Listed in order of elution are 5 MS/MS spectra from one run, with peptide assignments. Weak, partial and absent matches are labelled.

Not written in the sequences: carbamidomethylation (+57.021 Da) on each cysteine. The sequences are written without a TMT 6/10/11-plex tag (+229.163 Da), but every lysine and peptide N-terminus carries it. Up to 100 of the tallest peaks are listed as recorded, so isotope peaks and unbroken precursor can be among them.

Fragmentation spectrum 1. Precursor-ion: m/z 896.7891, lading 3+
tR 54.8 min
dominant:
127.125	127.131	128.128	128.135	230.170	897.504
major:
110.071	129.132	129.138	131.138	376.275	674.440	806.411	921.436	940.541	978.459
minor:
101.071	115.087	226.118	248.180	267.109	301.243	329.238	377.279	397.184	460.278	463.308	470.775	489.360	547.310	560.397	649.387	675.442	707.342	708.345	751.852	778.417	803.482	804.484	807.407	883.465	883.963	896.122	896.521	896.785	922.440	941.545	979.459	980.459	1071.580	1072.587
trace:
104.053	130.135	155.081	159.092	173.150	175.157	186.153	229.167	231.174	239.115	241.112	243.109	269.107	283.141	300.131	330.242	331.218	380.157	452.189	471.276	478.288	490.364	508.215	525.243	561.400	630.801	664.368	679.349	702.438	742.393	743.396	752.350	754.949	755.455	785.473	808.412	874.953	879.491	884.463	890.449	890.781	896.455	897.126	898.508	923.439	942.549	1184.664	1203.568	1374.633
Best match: VMSCVN[Deamidated]GPQGNQLMHENALK picked at isotope +2
Assignment confidence: 0.90
Labelled peaks:
101.071,imm. Q
104.053,imm. M
110.071,imm. H
127.125,reporter
127.131,reporter
128.128,reporter
128.135,reporter
129.132,reporter
129.138,reporter
130.135,reporter
131.138,reporter
155.081,int GP
226.118,int PQ
230.170,cleaved tag
231.174,cleaved tag 13C
239.115,int HE-CO
241.112,int MH-CO
243.109,int NQ
267.109,int HE
269.107,int MH
283.141,int GPQ
300.131,int QGN
301.243,a1
329.238,b1
330.242,b1 13C
376.275,y1
377.279,y1 13C
397.184,int PQGN
452.189,int HENA
460.278,b2
470.775,y6 2+
471.276,y6 2+ 13C
489.360,y2
490.364,y2 13C
525.243,int PQGNQ
547.310,b3
560.397,y3
561.400,y3 13C
674.440,y4
675.442,y4 13C
679.349,a4
707.342,b4
708.345,b4 13C
742.393,y11 2+
778.417,a5
785.473,y5-H2O
803.482,y5
804.484,y5 13C
806.411,b5
807.407,b5 13C
808.412,b5 13C2
874.953,y14-NH3 2+
883.465,y14 2+
883.963,y14 2+ 13C
884.463,y14 2+ 13C2
890.449,precursor-NH3 3+
890.781,precursor-NH3 3+ 13C
896.122,precursor 3+
896.455,precursor 3+ 13C
896.785,precursor 3+ 13C2
897.126,precursor 3+ 13C3
921.436,b6
922.440,b6 13C
923.439,b6 13C2
940.541,y6
941.545,y6 13C
942.549,y6 13C2
978.459,b7
979.459,b7 13C
980.459,b7 13C2
1071.580,y7
1072.587,y7 13C
1184.664,y8
1203.568,b9
1374.633,b11

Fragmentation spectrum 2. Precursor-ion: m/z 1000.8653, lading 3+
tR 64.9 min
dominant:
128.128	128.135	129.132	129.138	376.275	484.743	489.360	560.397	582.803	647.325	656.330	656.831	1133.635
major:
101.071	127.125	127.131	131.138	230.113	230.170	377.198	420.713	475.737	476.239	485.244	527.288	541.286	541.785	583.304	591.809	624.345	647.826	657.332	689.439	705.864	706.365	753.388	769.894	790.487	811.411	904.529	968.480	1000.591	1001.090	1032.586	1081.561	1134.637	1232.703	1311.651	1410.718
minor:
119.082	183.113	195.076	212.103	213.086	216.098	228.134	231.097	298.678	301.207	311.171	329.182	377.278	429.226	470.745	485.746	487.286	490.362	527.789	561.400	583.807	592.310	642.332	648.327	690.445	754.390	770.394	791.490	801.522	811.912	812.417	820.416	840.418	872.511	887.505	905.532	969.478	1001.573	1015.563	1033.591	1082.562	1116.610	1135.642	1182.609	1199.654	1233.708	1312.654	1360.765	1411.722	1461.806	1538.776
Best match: AWHESQITEVQTQVTQNTEALK picked at isotope +1
Assignment confidence: 0.99
Labelled peaks:
101.071,imm. Q
127.125,reporter
127.131,reporter
128.128,reporter
128.135,reporter
129.132,reporter
129.138,reporter
131.138,reporter
212.103,int QT-H2O
213.086,int TE-H2O
216.098,int SQ
228.134,int VQ
230.113,int QT
230.170,cleaved tag
231.097,int TE
301.207,b1
311.171,int SQI-H2O
329.182,int SQI
376.275,y1
377.198,b4 2+
377.278,y1 13C
420.713,b5 2+
475.737,b6-H2O 2+
476.239,b6-H2O 2+ 13C
484.743,b6 2+
485.244,b6 2+ 13C
485.746,b6 2+ 13C2
487.286,b2
489.360,y2
490.362,y2 13C
541.286,b7 2+
541.785,b7 2+ 13C
560.397,y3
561.400,y3 13C
582.803,b8-H2O 2+
583.304,b8-H2O 2+ 13C
583.807,b8-H2O 2+ 13C2
591.809,b8 2+
592.310,b8 2+ 13C
624.345,b3
647.325,b9-H2O 2+
647.826,b9-H2O 2+ 13C
648.327,b9-H2O 2+ 13C2
656.330,b9 2+
656.831,b9 2+ 13C
657.332,b9 2+ 13C2
689.439,y4
690.445,y4 13C
705.864,b10 2+
706.365,b10 2+ 13C
753.388,b4
754.390,b4 13C
769.894,b11 2+
770.394,b11 2+ 13C
790.487,y5
791.490,y5 13C
811.411,b12-H2O 2+
811.912,b12-H2O 2+ 13C
812.417,b12-H2O 2+ 13C2
820.416,b12 2+
840.418,b5
887.505,y6-NH3
904.529,y6
905.532,y6 13C
968.480,b6
969.478,b6 13C
1015.563,y7-NH3
1032.586,y7
1033.591,y7 13C
1081.561,b7
1082.562,b7 13C
1116.610,y8-NH3
1133.635,y8
1134.637,y8 13C
1135.642,y8 13C2
1182.609,b8
1232.703,y9
1233.708,y9 13C
1311.651,b9
1312.654,b9 13C
1360.765,y10
1410.718,b10
1411.722,b10 13C
1461.806,y11
1538.776,b11

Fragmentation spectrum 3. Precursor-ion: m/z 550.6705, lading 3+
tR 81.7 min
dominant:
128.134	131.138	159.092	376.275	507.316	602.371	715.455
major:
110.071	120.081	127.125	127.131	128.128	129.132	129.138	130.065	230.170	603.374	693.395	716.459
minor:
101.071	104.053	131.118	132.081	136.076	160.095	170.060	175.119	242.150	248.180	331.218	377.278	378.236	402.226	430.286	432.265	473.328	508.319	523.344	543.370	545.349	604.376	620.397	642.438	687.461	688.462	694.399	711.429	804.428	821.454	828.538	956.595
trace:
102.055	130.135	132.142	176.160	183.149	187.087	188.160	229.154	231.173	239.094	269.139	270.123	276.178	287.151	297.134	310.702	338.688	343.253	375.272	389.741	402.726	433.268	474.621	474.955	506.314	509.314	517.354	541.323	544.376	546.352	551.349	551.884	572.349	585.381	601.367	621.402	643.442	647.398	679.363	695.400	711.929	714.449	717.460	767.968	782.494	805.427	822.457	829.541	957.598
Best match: TTIGIIQWMK picked at isotope +1
Assignment confidence: 0.99
Labelled peaks:
101.071,imm. Q
104.053,imm. M
127.125,reporter
127.131,reporter
128.128,reporter
128.134,reporter
129.132,reporter
129.138,reporter
130.135,reporter
131.138,reporter
132.142,reporter 13C
159.092,imm. W
160.095,imm. W 13C
230.170,cleaved tag
231.173,cleaved tag 13C
242.150,int IQ
331.218,b1
338.688,y3-NH3 2+
376.275,y1
377.278,y1 13C
432.265,b2
433.268,b2 13C
507.316,y2
508.319,y2 13C
517.354,a3
545.349,b3
546.352,b3 13C
602.371,b4
603.374,b4 13C
604.376,b4 13C2
687.461,a5
688.462,a5 13C
693.395,y3
694.399,y3 13C
695.400,y3 13C2
715.455,b5
716.459,b5 13C
717.460,b5 13C2
804.428,y4-NH3
805.427,y4-NH3 13C
821.454,y4
822.457,y4 13C
828.538,b6
829.541,b6 13C
956.595,b7
957.598,b7 13C

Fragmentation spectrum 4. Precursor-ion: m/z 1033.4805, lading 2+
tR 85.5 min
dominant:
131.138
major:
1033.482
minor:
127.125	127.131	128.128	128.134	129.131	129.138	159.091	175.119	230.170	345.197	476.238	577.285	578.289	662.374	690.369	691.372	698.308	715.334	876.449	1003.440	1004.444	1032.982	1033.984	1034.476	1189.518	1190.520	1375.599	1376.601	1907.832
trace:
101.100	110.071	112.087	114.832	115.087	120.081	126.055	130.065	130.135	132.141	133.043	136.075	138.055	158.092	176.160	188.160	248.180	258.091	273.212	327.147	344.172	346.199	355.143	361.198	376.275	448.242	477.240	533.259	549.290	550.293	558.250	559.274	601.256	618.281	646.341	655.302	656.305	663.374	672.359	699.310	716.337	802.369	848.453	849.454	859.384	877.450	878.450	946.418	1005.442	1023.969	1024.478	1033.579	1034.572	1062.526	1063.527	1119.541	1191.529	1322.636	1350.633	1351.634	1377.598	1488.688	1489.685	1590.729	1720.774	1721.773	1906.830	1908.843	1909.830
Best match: DMTLWWGSGSPPCWR picked at isotope +1
Assignment confidence: 0.99
Labelled peaks:
112.087,imm. R-NH3
127.125,reporter
127.131,reporter
128.128,reporter
128.134,reporter
129.131,reporter
129.138,reporter
130.135,reporter
131.138,reporter
132.141,reporter 13C
133.043,imm. C(cam)
158.092,y1-NH3
159.091,imm. W
175.119,y1
230.170,cleaved tag
258.091,int PC
344.172,y2-NH3
345.197,b1
346.199,b1 13C
355.143,int PPC
361.198,y2
448.242,a2
476.238,b2
477.240,b2 13C
549.290,a3
550.293,a3 13C
559.274,b3-H2O
577.285,b3
578.289,b3 13C
601.256,y4-NH3
618.281,y4
662.374,a4
663.374,a4 13C
672.359,b4-H2O
690.369,b4
691.372,b4 13C
698.308,y5-NH3
699.310,y5-NH3 13C
715.334,y5
716.337,y5 13C
802.369,y6
848.453,a5
849.454,a5 13C
859.384,y7
876.449,b5
877.450,b5 13C
878.450,b5 13C2
946.418,y8
1003.440,y9
1004.444,y9 13C
1005.442,y9 13C2
1023.969,precursor-H2O 2+
1024.478,precursor-H2O 2+ 13C
1032.982,precursor 2+
1033.482,precursor 2+ 13C
1033.984,precursor 2+ 13C2
1062.526,b6
1063.527,b6 13C
1119.541,b7
1189.518,y10
1190.520,y10 13C
1191.529,y10 13C2
1322.636,a10
1350.633,b10
1351.634,b10 13C
1375.599,y11
1376.601,y11 13C
1377.598,y11 13C2
1488.688,y12
1489.685,y12 13C
1720.774,y14
1721.773,y14 13C

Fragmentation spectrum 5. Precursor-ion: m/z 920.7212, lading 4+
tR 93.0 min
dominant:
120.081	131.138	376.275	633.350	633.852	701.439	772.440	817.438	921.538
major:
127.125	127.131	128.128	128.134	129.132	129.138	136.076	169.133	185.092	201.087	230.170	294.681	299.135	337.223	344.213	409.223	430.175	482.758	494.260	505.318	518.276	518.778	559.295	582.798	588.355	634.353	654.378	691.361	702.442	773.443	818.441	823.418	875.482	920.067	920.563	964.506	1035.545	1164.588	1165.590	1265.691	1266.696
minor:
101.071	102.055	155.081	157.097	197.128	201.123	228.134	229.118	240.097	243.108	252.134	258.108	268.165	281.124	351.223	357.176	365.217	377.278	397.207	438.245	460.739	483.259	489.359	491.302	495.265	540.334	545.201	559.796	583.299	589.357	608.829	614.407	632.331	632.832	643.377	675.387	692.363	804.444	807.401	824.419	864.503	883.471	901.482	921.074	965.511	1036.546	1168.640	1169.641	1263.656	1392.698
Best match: NPVNYFAEVEQLAFDPSNM[Oxidation]PPGIEPSPDK picked at isotope +3
Assignment confidence: 0.60
Other possibilities: NPVNYFAEVEQLAFDP[Oxidation]SNMPPGIEPSPDK picked at isotope +3, 0.25; other, 0.15
Labelled peaks under the best match:
101.071,imm. Q
102.055,imm. E
120.081,imm. F
127.125,reporter
127.131,reporter
128.128,reporter
128.134,reporter
129.132,reporter
129.138,reporter
131.138,reporter
136.076,imm. Y
155.081,int PG
157.097,int PS-CO
169.133,int PV-CO
185.092,int PS
197.128,int PV
201.087,int AE
201.123,int EV-CO
229.118,int EV
230.170,cleaved tag
240.097,int EQ-H2O
252.134,int PPG
258.108,int EQ
268.165,int PGI
281.124,int PSN-H2O
294.681,y3 2+
299.135,int PSN
344.213,b1
357.176,int VEQ
365.217,int PPGI
376.275,y1
377.278,y1 13C
397.207,int PGIE
491.302,y2
494.260,int PPGIE
495.265,int PPGIE 13C
540.334,b3
588.355,y3
589.357,y3 13C
633.350,y10 2+
633.852,y10 2+ 13C
634.353,y10 2+ 13C2
654.378,b4
675.387,y4
772.440,y5
773.443,y5 13C
807.401,y13 2+
817.438,b5
818.441,b5 13C
883.471,y6-H2O
901.482,y6
964.506,b6
965.511,b6 13C
1035.545,b7
1036.546,b7 13C
1164.588,b8
1165.590,b8 13C
1168.640,y9
1169.641,y9 13C
1263.656,b9
1265.691,y10
1266.696,y10 13C
1392.698,b10

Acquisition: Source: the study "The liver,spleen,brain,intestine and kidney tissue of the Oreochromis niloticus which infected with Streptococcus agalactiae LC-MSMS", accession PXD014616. Organism(s): Oreochromis niloticus niloticus. Nile tilapia were infected with a virulent Streptococcus agalactiae strain (HN016) or its attenuated passage-derived strain (YM001), alongside uninfected controls, to study how the pathogen causes acute meningitis. Host tissues were analysed by TMT-labelled quantitative proteomics with high-pH peptide fractionation. Tissue lysis in urea/SDS, reduction, alkylation, trypsin digestion, TMT labelling, pooling, high-pH reversed-phase fractionation, then nanoLC C18 with Q Exactive MS/MS (m/z 350-1300). Protease: trypsin. Precursors were fragmented using HCD; instrument: Q Exactive.